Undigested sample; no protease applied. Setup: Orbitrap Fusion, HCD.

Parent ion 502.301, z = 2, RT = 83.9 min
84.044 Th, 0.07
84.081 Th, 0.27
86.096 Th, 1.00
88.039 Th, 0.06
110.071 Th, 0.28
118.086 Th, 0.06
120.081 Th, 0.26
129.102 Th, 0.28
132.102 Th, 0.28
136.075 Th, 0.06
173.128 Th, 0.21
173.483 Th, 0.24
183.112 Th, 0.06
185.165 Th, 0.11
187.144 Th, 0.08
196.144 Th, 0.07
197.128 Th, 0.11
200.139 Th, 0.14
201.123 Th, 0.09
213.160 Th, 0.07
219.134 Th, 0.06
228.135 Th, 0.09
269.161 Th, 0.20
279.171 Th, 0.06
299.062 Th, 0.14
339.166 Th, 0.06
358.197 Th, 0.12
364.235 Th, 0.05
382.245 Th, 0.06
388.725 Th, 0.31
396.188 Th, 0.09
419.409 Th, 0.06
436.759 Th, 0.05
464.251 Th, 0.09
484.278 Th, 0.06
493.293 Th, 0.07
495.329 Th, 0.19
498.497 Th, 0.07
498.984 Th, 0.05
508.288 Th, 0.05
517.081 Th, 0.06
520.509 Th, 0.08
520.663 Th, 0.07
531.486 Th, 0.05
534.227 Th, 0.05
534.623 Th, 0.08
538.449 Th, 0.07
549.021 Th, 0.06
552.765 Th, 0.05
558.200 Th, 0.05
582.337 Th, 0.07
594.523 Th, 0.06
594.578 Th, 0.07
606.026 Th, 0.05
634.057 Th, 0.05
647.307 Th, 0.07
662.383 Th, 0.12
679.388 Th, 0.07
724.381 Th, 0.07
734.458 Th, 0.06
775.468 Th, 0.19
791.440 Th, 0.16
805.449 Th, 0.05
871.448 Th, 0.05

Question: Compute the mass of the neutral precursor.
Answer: Applying (m/z − 1.00728) × 2 yields 1002.587 Da.

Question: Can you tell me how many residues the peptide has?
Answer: Its length is 9 residues.

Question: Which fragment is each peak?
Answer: y1 +L 132.10, y2 +H 269.16, y3 +L 382.25, y4 +L 495.33, b3 +[-17.0265]-QLN 339.17, b4 +G 396.19, y3-H2O 364.24, a1 84.04, a2 197.13, prec-H2O^2 493.29, imm. L/I 86.10, imm. H 110.07

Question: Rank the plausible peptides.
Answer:
  [-17.0265]-QLNGILLHL	fairly confident